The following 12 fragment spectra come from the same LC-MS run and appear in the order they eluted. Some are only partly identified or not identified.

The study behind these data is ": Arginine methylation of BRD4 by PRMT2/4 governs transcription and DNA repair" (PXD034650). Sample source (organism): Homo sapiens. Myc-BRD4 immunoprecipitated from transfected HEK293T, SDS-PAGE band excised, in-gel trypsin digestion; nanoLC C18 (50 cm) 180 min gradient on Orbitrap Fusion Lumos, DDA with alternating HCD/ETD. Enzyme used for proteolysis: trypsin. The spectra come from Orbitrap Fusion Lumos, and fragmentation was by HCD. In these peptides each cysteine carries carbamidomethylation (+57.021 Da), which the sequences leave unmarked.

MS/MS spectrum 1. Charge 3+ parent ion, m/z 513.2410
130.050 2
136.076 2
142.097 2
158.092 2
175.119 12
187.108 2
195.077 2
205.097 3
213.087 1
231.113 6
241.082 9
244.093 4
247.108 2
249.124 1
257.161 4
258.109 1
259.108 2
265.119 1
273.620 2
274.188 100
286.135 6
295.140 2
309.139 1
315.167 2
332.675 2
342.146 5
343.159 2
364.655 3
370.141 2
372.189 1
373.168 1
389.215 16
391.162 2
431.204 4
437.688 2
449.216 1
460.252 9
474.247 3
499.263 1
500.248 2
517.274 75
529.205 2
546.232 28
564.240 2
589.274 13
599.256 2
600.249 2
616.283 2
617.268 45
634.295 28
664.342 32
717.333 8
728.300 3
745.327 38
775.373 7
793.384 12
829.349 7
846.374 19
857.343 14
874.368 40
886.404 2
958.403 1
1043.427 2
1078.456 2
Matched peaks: no ion series assigned
Top candidate: no reliable match

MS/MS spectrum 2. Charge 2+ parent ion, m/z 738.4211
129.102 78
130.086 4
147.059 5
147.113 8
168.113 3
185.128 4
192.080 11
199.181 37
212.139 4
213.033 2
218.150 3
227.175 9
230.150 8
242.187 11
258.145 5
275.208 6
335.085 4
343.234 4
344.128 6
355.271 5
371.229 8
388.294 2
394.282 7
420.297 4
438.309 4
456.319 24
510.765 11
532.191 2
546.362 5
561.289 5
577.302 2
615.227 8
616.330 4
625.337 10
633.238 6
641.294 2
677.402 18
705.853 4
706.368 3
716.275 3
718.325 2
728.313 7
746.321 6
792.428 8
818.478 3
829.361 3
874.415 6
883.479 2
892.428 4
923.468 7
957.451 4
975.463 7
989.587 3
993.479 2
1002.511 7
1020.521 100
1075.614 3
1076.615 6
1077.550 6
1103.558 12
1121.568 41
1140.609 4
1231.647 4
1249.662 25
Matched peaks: 147.113 y1 +K; 275.208 y2 +K; 388.294 y3 +I; 546.362 y5 +GT; 677.402 y6 +M; 792.428 y7 +D; 923.468 y8 +M; 1020.521 y9 +P; 510.765 y9^2+; 1121.568 y10 +T; 561.289 y10^2+; 1249.662 y11 +K; 625.337 y11^2+; 227.175 b2 +II; 355.271 b3 +K; 456.319 b4 +T; 129.102 y1-18; 130.086 y1-17; 1002.511 y9-18; 1103.558 y10-18; 1231.647 y11-18; 616.330 y11-18^2+; 438.309 b4-18; 199.181 a2; 212.139 internal KT-18; 230.150 internal KT; 242.187 internal IK; 343.234 internal IKT; 344.128 internal PMD; 532.191 internal PMDMG; 633.238 internal PMDMGT
Top candidate: IIKTPMDMGTIKK (confidence 0.99)
PTMs: none; Chemical formula: C65H118N16O18S2; Explained intensity: 77%; Cleavages seen: 10 of 12; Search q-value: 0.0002; Stretches of unproven order: G9-T10

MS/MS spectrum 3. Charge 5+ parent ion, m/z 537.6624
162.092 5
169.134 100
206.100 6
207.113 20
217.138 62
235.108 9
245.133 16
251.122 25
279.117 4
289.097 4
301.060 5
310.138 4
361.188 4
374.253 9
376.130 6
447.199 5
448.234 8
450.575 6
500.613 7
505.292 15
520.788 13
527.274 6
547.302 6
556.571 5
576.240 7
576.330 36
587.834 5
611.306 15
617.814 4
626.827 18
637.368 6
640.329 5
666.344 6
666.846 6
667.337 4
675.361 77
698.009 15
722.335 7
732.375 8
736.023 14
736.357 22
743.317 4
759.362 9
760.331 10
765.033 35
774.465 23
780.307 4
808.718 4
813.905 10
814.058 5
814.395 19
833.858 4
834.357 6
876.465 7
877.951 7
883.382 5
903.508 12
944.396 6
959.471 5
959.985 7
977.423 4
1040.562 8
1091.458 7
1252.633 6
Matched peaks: 374.253 y3 +ARK; 505.292 y4 +M; 576.330 y5 +A; 774.465 y7 +VV; 903.508 y8 +E; 1040.562 y9 +H; 520.788 y9^2+; 626.827 y11^2+ +PD; 675.361 y12^2+ +P; 450.575 y12^3+; 732.375 y13^2+ +N; 813.905 y14^2+ +Y; 698.009 y17^3+ +CYK[Methyl]; 736.023 y18^3+ +N; 765.033 y19^3+ +S; 814.058 y20^3+ +F; 245.133 b2 +LM; 666.344 y12-18^2+; 666.846 y12-17^2+; 217.138 a2; 207.113 internal FS-28; 235.108 internal FS; 251.122 internal MF-28; 279.117 internal MF; 310.138 internal PPD; 447.199 internal PPDH; 576.240 internal PPDHE; 736.357 y18^3+ iso1
Top candidate: LMFSNCYK[Methyl]YNPPDHEVVAMARK (confidence 0.99)
PTMs: methylation on K8; Chemical formula: C119H182N32O33S3; Explained intensity: 60%; Cleavages seen: 14 of 21; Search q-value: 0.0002; Stretches of unproven order: L1-M2, C6-K8, P12-D13, A20-K22

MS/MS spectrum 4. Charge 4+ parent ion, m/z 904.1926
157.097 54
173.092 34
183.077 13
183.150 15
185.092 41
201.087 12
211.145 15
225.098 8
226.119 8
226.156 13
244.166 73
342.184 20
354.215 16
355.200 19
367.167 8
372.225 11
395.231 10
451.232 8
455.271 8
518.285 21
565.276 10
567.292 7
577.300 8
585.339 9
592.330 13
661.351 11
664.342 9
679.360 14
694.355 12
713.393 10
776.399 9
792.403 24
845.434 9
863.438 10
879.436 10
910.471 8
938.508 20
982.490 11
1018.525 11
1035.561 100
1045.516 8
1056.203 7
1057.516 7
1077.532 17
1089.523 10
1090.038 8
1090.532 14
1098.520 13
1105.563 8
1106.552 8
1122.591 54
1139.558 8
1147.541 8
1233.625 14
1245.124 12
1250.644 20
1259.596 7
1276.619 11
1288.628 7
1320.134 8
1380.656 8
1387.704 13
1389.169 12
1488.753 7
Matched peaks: 244.166 y2 +PK; 372.225 y3 +Q; 585.339 y5 +NV; 713.393 y6 +Q; 938.508 y8 +PQ; 1035.561 y9 +P; 518.285 y9^2+; 1122.591 y10 +S; 1250.644 y11 +Q; 1387.704 y12 +H; 694.355 y12^2+; 1488.753 y13 +T; 982.490 y17^2+; 1090.038 y19^2+ +SQ; 201.087 b2 +EA; 1288.628 b12; 226.156 y2-18; 354.215 y3-18; 355.200 y3-17; 1018.525 y9-17; 1105.563 y10-17; 1233.625 y11-17; 792.403 y14-18^2+; 183.077 b2-18; 367.167 b4-18; 577.300 b6-18; 1045.516 b10-18; 173.092 a2; 157.097 internal PS-28; 183.150 internal PL-28; 185.092 internal PS; 211.145 internal PL; 225.098 internal HS; 226.119 internal PQ; 342.184 internal PLM; 395.231 internal PSPL; 451.232 internal PPQQ; 455.271 internal PLMI; 565.276 internal PPQQN; 567.292 internal PQQNV; 592.330 internal PLMIH; 664.342 internal PPQQNV; 679.360 internal PLMIHS; 1090.532 y19^2+ iso1
Top candidate: EAPSPLMIHSPQM[Oxidation]SQFQSLTHQSPPQQNVQPK (confidence 0.85); else EAPSPLM[Oxidation]IHSPQMSQFQSLTHQSPPQQNVQPK (confidence 0.05)
Too few site-determining ions to place the modification firmly.
PTMs: oxidation on M13; Chemical formula: C156H245N45O50S2; Explained intensity: 81%; Cleavages seen: 14 of 31; Stretches of unproven order: E1-A2, P3-Q12, S14-Q15, F16-L19, P25-Q26, N28-V29, P31-K32

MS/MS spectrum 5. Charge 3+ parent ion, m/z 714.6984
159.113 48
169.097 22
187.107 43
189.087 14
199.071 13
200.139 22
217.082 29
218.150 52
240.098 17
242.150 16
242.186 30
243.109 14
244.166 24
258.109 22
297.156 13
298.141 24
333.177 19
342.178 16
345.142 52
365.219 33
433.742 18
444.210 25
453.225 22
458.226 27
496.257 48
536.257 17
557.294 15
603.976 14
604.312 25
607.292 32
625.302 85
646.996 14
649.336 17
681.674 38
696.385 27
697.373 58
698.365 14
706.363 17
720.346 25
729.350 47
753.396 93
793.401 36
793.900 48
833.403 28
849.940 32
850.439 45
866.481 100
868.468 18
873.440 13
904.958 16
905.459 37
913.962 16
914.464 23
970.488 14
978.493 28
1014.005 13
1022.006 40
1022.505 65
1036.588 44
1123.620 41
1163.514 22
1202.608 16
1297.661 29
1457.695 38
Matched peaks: 218.150 y2 +AK; 365.219 y3 +F; 496.257 y4 +M; 625.302 y5 +E; 753.396 y6 +K; 866.481 y7 +L; 433.742 y7^2+; 1036.588 y9 +GI; 1123.620 y10 +S; 793.401 y13^2+ +K[Methyl]CC; 849.940 y14^2+ +L; 913.962 y15^2+ +Q; 978.493 y16^2+ +E; 1022.006 y17^2+ +S; 681.674 y17^3+; 187.107 b2 +VS; 444.210 b4 +EQ; 557.294 b5 +L; 1163.514 b10; 200.139 y2-18; 607.292 y5-18; 904.958 y15-18^2+; 905.459 y15-17^2+; 169.097 b2-18; 298.141 b3-18; 159.113 a2; 189.087 internal SE-28; 199.071 internal SE-18; 217.082 internal SE; 240.098 internal EQ-18; 242.150 internal QL; 242.186 internal LK; 258.109 internal EQ; 345.142 internal SEQ; 458.226 internal SEQL; 536.257 internal KEMF; 793.900 y13^2+ iso1; 850.439 y14^2+ iso1; 914.464 y15^2+ iso1; 1022.505 y17^2+ iso1
Top candidate: VSEQLK[Methyl]CCSGILKEMFAK (confidence 0.99)
PTMs: methylation on K6; Chemical formula: C92H156N24O28S3; Explained intensity: 73%; Cleavages seen: 14 of 17; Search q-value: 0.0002; Stretches of unproven order: K6-C8, A17-K18

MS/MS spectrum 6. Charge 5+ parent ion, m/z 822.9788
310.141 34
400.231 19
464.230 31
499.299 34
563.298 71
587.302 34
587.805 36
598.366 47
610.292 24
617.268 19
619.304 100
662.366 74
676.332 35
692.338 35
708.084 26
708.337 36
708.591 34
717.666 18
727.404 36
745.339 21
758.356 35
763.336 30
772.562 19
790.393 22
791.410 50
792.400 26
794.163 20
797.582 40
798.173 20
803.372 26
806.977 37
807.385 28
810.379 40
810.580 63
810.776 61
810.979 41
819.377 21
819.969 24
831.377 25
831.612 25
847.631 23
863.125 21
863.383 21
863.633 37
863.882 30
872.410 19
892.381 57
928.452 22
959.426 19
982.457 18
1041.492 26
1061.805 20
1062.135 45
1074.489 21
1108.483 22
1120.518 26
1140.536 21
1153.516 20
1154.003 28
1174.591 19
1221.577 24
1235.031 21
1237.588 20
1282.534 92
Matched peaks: 464.230 y4; 563.298 y5 +V; 662.366 y6 +V; 791.410 y7 +E; 1140.536 y10 +PDH; 1237.588 y11 +P; 619.304 y11^2+; 676.332 y12^2+ +N; 763.336 b6; 892.381 b7 +E; 1282.534 b11; 1153.516 b19^2+; 1235.031 b20^2+ +Y; 1061.805 b26^3+; 400.231 y4-64; 499.299 y5-64; 598.366 y6-64; 587.302 y11-64^2+; 610.292 y11-18^2+; 617.268 b5-18; 745.339 b6-18; 819.377 parent-18^5+; 310.141 internal PPD; 587.805 y11-64^2+ iso1; 1062.135 b26^3+ iso1
Top candidate: EYRDAQEFGADVRLM[Oxidation]FSNCYKYNPPDHEVVAM[Oxidation]AR (confidence 0.90)
PTMs: oxidation on M15 and oxidation on M32; Chemical formula: C178H264N50O57S3; Explained intensity: 47%; Cleavages seen: 13 of 33; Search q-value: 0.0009; Stretches of unproven order: E1-Q6, F8-D11, V12-C19, K21-Y22, P25-D26, A31-R34

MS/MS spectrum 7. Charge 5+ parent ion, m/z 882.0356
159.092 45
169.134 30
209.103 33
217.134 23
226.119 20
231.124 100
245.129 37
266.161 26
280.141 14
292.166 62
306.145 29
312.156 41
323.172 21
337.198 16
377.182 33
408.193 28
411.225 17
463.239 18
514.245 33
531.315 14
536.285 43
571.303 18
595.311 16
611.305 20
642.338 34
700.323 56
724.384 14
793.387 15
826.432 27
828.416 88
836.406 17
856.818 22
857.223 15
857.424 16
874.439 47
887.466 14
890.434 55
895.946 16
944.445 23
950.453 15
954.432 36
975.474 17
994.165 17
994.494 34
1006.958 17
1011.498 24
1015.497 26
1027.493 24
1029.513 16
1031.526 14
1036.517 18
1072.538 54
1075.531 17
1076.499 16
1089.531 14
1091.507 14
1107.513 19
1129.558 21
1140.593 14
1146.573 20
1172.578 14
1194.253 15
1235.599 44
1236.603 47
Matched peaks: 595.311 y5; 954.432 y8 +PM[Oxidation]D; 1091.507 y9 +H; 1006.958 y16^2+; 266.161 b2 +KH; 337.198 b3 +A; 571.303 b5 +AY; 642.338 b6 +A; 828.416 b7 +W; 463.239 b8^2+ +P; 1072.538 b9 +F; 1235.599 b10 +Y; 887.466 b15^2+; 531.315 y5-64; 890.434 y8-64; 1027.493 y9-64; 280.141 internal HAA; 306.145 internal AAY; 312.156 internal PVD; 377.182 internal AAYA; 408.193 internal PFY; 411.225 internal PVDV; 536.285 internal PFYK; 611.305 internal PVDVEA; 159.092 immonium W; 1236.603 b10 iso1
Top candidate: KHAAYAWPFYKPVDVEALGLHDYCDIIK[Methyl]HPM[Oxidation]DM[Oxidation]STIK (confidence 0.75); else KHAAYAWPFYK[Methyl]PVDVEALGLHDYCDIIKHPM[Oxidation]DM[Oxidation]STIK (confidence 0.10)
Too few site-determining ions to place the modification firmly.

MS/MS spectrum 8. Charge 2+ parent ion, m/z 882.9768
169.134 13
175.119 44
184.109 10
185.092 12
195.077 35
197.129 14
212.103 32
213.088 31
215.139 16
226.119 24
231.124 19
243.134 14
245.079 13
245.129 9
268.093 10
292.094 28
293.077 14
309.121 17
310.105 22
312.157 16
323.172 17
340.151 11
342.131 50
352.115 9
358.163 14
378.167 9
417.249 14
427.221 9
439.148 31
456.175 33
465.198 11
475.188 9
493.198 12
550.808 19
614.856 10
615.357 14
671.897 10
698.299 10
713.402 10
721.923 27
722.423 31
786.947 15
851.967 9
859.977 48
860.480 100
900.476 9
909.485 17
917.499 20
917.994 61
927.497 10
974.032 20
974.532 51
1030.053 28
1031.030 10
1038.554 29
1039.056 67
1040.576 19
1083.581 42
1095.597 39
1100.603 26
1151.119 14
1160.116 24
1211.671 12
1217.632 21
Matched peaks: no ion series assigned
Top candidate: none found

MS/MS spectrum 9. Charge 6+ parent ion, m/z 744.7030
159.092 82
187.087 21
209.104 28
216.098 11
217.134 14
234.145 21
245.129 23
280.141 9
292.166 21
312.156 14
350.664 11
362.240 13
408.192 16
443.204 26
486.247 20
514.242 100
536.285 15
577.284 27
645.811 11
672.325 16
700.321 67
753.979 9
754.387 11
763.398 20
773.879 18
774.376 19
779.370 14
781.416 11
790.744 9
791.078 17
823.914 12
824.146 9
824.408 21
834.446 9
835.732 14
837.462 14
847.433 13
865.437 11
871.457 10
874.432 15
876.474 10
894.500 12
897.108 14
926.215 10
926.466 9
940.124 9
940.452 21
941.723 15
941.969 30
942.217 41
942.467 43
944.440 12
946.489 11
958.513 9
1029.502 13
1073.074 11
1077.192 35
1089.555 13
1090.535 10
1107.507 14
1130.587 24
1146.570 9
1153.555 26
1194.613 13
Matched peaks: 234.145 y2 +SK; 362.240 y3 +K; 1153.555 y10; 577.284 y10^2+; 645.811 y11^2+ +H; 835.732 y21^3+; 897.108 y23^3+ +AL; 940.124 y24^3+ +E; 209.104 b2 +HA; 280.141 b3 +A; 443.204 b4 +Y; 514.242 b5 +A; 700.321 b6 +W; 350.664 b6^2+; 944.440 b8 +PF; 1107.507 b9 +Y; 773.879 b13^2+; 1089.555 y10-64; 871.457 y15-18^2+; 779.370 b7-18; 486.247 a5; 672.325 a6; 217.134 internal PF-28; 245.129 internal PF; 292.166 internal YK; 312.156 internal PVD; 408.192 internal PFY; 536.285 internal PFYK; 159.092 immonium W; 774.376 b13^2+ iso1; 940.452 y24^3+ iso1
Top candidate: HAAYAWPFYKPVDVEALGLHDYCDIIKHPMDM[Oxidation]STIKSK (confidence 0.50); else HAAYAWPFYKPVDVEALGLHDYCDIIKHPM[Oxidation]DMSTIKSK (confidence 0.40)
Too few site-determining ions to place the modification firmly.

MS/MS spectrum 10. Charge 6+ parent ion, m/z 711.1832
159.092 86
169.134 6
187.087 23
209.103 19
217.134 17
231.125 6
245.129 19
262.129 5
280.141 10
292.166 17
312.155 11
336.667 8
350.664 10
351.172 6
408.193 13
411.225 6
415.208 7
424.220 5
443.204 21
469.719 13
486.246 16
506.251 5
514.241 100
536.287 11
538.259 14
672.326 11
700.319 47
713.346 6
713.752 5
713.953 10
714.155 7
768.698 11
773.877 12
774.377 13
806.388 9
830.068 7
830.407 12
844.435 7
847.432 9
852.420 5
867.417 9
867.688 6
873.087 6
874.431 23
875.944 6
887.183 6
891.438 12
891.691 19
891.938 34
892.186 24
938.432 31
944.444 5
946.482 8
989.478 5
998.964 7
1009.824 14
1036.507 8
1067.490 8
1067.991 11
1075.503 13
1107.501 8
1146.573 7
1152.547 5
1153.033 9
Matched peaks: 938.432 y8; 469.719 y8^2+; 998.964 y16^2+; 1067.490 y17^2+ +H; 1152.547 y19^2+ +GL; 768.698 y19^3+; 806.388 y20^3+ +L; 830.068 y21^3+ +A; 873.087 y22^3+ +E; 1009.824 y26^3+; 209.103 b2 +HA; 280.141 b3 +A; 443.204 b4 +Y; 514.241 b5 +A; 700.319 b6 +W; 350.664 b6^2+; 944.444 b8 +PF; 1107.501 b9 +Y; 773.877 b13^2+; 874.431 y8-64; 262.129 b3-18; 415.208 a4; 486.246 a5; 672.326 a6; 217.134 internal PF-28; 245.129 internal PF; 292.166 internal YK; 312.155 internal PVD; 408.193 internal PFY; 411.225 internal PVDV; 536.287 internal PFYK; 159.092 immonium W; 774.377 b13^2+ iso1; 830.407 y21^3+ iso1; 1067.991 y17^2+ iso1
Top candidate: HAAYAWPFYKPVDVEALGLHDYCDIIK[Methyl]HPM[Oxidation]DMSTIK (confidence 0.50); else HAAYAWPFYKPVDVEALGLHDYCDIIK[Methyl]HPMDM[Oxidation]STIK (confidence 0.40)
Too few site-determining ions to place the modification firmly.

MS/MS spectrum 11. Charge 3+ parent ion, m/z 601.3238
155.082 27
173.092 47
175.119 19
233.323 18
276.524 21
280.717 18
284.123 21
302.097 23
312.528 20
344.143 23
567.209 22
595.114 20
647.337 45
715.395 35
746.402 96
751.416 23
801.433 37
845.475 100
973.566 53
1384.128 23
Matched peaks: 175.119 y1 +R; 647.337 y5; 746.402 y6 +V; 845.475 y7 +V; 973.566 y8 +K; 715.395 y12^2+; 801.433 y14^2+ +TA; 284.123 b3-18; 173.092 a2; 302.097 internal ADD; 344.143 internal DDL
Top candidate: EATADDLIKVVEELTR (confidence 0.90)
PTMs: none; Chemical formula: C77H132N20O29; Explained intensity: 72%; Cleavages seen: 7 of 15; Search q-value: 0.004; Stretches of unproven order: E1-A2, T3-A4, D5-I8, E12-T15

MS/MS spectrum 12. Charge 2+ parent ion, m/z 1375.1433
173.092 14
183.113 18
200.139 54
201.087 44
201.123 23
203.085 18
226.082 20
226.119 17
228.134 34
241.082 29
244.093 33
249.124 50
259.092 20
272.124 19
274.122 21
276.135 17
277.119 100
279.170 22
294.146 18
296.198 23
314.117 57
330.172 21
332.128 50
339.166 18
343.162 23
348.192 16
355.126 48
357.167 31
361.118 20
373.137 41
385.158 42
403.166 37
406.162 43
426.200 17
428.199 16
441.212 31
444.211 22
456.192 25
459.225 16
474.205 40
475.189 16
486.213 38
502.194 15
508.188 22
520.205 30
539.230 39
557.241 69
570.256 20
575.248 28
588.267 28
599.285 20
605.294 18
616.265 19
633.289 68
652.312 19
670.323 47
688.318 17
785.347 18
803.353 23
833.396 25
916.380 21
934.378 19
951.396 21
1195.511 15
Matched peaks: 279.170 y2 +LF; 201.087 b2 +EA; 332.128 b3 +M; 403.166 b4 +A; 474.205 b5 +A; 575.248 b6 +T; 803.353 b8 +ID; 1195.511 b11 +MNF; 633.289 y5-18; 314.117 b3-18; 385.158 b4-18; 456.192 b5-18; 557.241 b6-18; 670.323 b7-18; 785.347 b8-18; 916.380 b9-18; 173.092 a2; 274.122 internal AMA; 348.192 internal SIF; 355.126 internal EEN-18; 361.118 internal DMN; 373.137 internal EEN; 406.162 internal FEE; 444.211 internal QSDL; 508.188 internal DMNF; 520.205 internal FEEN
Top candidate: EAMAATIDMNFQSDLLSIFEENLF (confidence 0.90)
PTMs: none; Chemical formula: C122H185N27O41S2; Explained intensity: 47%; Cleavages seen: 8 of 23; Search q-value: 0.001; Stretches of unproven order: E1-A2, I7-D8, M9-F11, Q12-N22, L23-F24